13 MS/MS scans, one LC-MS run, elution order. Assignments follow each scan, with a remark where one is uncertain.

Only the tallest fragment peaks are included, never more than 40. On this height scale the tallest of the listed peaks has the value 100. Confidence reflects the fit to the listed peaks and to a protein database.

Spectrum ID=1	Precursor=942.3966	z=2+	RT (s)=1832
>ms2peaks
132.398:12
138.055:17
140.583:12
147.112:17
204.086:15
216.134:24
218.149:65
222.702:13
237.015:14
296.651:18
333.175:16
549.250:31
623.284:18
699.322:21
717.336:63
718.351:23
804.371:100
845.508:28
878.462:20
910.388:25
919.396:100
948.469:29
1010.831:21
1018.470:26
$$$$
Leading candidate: SKEM(ox)EDEVDSPATDDAK selected as M+1
Confidence in the match: very high
Interpreted peaks:
147.112 y1
218.149 y2
333.175 y3
549.250 y5
717.336 y7
804.371 y8
919.396 y9
1018.470 y10
216.134 b2

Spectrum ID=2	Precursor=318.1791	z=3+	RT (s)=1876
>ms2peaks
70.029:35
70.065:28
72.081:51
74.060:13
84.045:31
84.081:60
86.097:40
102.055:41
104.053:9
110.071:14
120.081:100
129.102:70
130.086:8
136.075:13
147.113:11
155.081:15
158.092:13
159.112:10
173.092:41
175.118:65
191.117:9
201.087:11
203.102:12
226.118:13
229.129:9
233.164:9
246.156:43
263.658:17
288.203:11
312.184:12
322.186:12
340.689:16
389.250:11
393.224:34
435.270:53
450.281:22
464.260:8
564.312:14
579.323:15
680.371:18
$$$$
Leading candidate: NGVTEFRK selected as M+2
Confidence in the match: low
Interpreted peaks:
147.113 y1
74.060 y1++
450.281 y3
579.323 y4
680.371 y5
340.689 y5++
129.102 y1-H2O
130.086 y1-NH3
72.081 imm. V
84.045 imm. E-H2O
84.081 imm. K-NH3
102.055 imm. E
120.081 imm. F

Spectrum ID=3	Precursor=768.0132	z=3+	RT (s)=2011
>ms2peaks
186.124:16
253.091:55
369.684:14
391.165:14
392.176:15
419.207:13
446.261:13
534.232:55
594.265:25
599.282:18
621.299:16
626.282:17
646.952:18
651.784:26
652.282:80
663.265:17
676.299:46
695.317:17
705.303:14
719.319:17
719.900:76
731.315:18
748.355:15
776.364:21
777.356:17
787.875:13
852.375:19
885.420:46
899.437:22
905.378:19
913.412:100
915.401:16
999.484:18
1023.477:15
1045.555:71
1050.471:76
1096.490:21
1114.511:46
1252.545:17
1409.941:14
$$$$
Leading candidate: FRDDELHHHDTGLEHDAEK selected as M+1
Confidence in the match: very high
Interpreted peaks:
599.282 y5
999.484 y9
1114.511 y10
626.282 y11++
419.207 b3
534.232 b4
663.265 b5
776.364 b6
913.412 b7
1050.471 b8
594.265 b9++
651.784 b10++
1096.490 y10-H2O
885.420 a7
652.282 b10++ M+1

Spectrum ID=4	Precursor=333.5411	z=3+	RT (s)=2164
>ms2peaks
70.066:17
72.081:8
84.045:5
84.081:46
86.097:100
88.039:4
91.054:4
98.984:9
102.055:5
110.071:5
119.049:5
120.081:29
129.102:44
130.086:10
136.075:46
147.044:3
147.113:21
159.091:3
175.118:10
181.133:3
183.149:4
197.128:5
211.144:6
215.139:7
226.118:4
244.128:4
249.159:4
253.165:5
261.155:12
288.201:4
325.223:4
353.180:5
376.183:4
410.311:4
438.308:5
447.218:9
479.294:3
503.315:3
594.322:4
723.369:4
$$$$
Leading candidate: KVPLLADNK selected as M+1
Confidence in the match: very high
Interpreted peaks:
147.113 y1
261.155 y2
376.183 y3
447.218 y4
325.223 b3
438.308 b4
129.102 y1-H2O
130.086 y1-NH3
244.128 y2-NH3
211.144 b2-NH3
410.311 a4
197.128 internal-VP
70.066 imm. P
72.081 imm. V
84.081 imm. K-NH3
86.097 imm. L/I
88.039 imm. D

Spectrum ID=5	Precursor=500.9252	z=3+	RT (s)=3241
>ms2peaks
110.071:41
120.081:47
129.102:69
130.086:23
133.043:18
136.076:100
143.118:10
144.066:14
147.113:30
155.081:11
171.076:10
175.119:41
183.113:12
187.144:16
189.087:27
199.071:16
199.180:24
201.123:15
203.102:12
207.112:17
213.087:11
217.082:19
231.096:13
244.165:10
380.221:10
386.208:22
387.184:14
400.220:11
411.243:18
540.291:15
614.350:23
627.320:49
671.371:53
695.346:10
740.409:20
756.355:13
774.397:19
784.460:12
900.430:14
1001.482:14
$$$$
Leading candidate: KGDVVTC(cam)LSEHVR selected as M+1
Confidence in the match: very high
Interpreted peaks:
175.119 y1
411.243 y3
540.291 y4
627.320 y5
740.409 y6
900.430 y7
1001.482 y8
400.220 b4
110.071 imm. H
133.043 imm. C(cam)

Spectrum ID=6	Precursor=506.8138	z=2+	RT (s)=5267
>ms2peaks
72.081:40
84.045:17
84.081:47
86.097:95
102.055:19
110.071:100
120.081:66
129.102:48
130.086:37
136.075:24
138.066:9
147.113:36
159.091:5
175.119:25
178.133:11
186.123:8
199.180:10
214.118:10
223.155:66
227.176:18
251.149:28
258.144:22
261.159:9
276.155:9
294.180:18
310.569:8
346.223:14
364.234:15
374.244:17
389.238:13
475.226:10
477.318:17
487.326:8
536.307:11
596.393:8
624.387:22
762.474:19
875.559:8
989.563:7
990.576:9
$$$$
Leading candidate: HILLFLEK
Confidence in the match: very high
Interpreted peaks:
147.113 y1
276.155 y2
389.238 y3
536.307 y4
762.474 y6
875.559 y7
251.149 b2
364.234 b3
477.318 b4
624.387 b5
129.102 y1-H2O
130.086 y1-NH3
258.144 y2-H2O
346.223 b3-H2O
223.155 a2
596.393 a5
199.180 internal-IL-CO
227.176 internal-IL
261.159 internal-LF
374.244 internal-LLF
487.326 internal-ILLF
84.045 imm. E-H2O
84.081 imm. K-NH3
86.097 imm. L/I
102.055 imm. E
110.071 imm. H
120.081 imm. F

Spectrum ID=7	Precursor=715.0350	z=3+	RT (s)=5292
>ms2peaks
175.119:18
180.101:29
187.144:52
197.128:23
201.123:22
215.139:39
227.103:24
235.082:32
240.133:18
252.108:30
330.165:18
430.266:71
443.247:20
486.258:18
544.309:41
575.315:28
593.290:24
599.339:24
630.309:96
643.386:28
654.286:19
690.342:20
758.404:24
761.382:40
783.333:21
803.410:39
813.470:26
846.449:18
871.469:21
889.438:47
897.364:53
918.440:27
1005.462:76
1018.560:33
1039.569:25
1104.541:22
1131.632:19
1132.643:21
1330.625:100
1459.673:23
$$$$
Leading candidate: NHSTDVENILFLKPEQEK selected as M+2
Confidence in the match: high
Interpreted peaks:
630.309 y5
758.404 y6
1018.560 y8
1131.632 y9
252.108 b2
654.286 b6
783.333 b7
897.364 b8
235.082 b2-NH3
1132.643 y9 M+1

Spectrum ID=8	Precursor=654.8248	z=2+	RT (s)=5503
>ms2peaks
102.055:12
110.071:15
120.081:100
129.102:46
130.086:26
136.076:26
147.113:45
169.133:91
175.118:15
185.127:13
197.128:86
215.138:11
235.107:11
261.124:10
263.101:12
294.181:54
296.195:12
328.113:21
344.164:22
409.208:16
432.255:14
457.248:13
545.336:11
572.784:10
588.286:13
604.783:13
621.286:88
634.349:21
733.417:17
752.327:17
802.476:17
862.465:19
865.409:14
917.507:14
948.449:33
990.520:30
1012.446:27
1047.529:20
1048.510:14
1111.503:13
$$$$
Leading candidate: VPVM(ox)LMPDDFK selected as M+1
Confidence in the match: very high
Interpreted peaks:
147.113 y1
294.181 y2
409.208 y3
621.286 y5
752.327 y6
865.409 y7
1012.446 y8
1111.503 y9
604.783 y10++
197.128 b2
296.195 b3
129.102 y1-H2O
130.086 y1-NH3
948.449 y8-CH4SO
572.784 y10-CH4SO++
169.133 a2
235.107 internal-DF-CO
261.124 internal-M(ox)L
263.101 internal-DF
328.113 internal-PDD
344.164 internal-PVM(ox)
457.248 internal-PVM(ox)L
588.286 internal-PVM(ox)LM
120.081 imm. F

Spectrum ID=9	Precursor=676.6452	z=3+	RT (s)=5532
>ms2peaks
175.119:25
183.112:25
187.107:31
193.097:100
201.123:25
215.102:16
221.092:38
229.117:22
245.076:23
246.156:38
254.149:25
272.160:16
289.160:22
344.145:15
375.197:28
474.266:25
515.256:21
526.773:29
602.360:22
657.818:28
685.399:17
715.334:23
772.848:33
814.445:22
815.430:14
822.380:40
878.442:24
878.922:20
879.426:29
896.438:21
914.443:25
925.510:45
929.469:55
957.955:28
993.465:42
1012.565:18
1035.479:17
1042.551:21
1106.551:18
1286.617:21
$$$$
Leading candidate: GYLDVEDEIDEM(ox)KVEAR selected as M+1
Confidence in the match: very high
Interpreted peaks:
175.119 y1
246.156 y2
375.197 y3
474.266 y4
602.360 y5
878.442 y7
993.465 y8
1106.551 y9
221.092 b2
685.399 y6-CH4SO
814.445 y7-CH4SO
929.469 y8-CH4SO
1042.551 y9-CH4SO
1286.617 y11-CH4SO
193.097 a2
344.145 internal-DVE

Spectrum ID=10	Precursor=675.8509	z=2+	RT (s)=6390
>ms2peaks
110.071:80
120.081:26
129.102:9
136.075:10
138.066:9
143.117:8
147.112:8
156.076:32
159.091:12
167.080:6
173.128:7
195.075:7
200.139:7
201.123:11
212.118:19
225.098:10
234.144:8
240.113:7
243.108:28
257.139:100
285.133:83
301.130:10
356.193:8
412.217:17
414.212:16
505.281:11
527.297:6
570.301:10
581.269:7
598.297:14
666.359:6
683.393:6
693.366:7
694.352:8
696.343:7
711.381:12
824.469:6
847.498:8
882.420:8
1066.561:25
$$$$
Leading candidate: HFPSINWLISH
Confidence in the match: very high
Interpreted peaks:
156.076 y1
243.108 y2
356.193 y3
1066.561 y9
285.133 b2
696.343 b6
882.420 b7
138.066 y1-H2O
225.098 y2-H2O
257.139 a2
173.128 internal-SI-CO
201.123 internal-SI
301.130 internal-NW
412.217 internal-PSIN
414.212 internal-INW
527.297 internal-INWL
598.297 internal-PSINW
711.381 internal-PSINWL
110.071 imm. H
120.081 imm. F
159.091 imm. W

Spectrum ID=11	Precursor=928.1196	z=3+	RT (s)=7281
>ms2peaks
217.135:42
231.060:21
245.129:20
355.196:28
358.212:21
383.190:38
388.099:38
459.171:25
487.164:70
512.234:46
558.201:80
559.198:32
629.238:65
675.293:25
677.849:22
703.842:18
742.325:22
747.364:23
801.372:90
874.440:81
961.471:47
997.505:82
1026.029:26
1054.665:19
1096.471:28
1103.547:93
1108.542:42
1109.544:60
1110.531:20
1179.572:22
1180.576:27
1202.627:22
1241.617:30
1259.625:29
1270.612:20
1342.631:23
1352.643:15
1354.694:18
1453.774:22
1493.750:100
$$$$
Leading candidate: IMDDEQGLLC(cam)IPHGVPTMQSIEAAR selected as M+1
Confidence in the match: low
Interpreted peaks:
1103.547 y10
1202.627 y11
1259.625 y12
1493.750 y14
245.129 b2
1241.617 y12-H2O
217.135 a2
355.196 internal-GVPT

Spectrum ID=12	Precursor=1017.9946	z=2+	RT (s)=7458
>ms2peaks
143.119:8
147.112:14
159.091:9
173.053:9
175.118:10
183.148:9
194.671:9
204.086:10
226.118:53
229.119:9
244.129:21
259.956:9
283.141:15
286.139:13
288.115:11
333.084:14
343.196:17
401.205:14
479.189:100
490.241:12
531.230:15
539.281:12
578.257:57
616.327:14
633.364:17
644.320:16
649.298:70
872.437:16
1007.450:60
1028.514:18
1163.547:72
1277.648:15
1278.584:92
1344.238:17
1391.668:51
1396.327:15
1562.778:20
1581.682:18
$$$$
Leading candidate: DKTEGLLDGVMQVAVC(pam)GTQ
Confidence in the match: low
Interpreted peaks:
479.189 y4
578.257 y5
649.298 y6
1007.450 y9
1163.547 y11
1278.584 y12
1391.668 y13
244.129 b2
531.230 b5
644.320 b6
872.437 b8
1028.514 b10
288.115 y3-NH3
226.118 b2-H2O
616.327 a6
173.053 internal-DG
229.119 internal-LD
286.139 internal-LDG

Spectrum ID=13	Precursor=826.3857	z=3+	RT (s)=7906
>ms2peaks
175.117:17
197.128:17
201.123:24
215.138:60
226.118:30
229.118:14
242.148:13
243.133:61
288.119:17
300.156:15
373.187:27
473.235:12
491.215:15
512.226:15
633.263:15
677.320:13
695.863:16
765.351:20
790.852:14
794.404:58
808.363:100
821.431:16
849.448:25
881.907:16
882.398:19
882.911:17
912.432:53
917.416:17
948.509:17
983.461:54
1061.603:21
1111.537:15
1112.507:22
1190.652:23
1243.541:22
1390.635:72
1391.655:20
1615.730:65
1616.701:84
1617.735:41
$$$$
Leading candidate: LETGELAFPQFMEAFNKEC(cam)SK selected as M+1
Confidence in the match: very high
Interpreted peaks:
765.351 y6
912.432 y7
983.461 y8
1112.507 y9
1243.541 y10
1390.635 y11
1615.730 y13
808.363 y13++
881.907 y14++
917.416 y15++
243.133 b2
512.226 b5-H2O
215.138 a2
226.118 internal-PQ
288.119 internal-ETG
300.156 internal-GEL
373.187 internal-FPQ

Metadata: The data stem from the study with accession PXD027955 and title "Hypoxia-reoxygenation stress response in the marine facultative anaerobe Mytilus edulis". The sample was taken from Mytilus edulis. Proteins were digested with trypsin. The mass spectrometer was Q Exactive.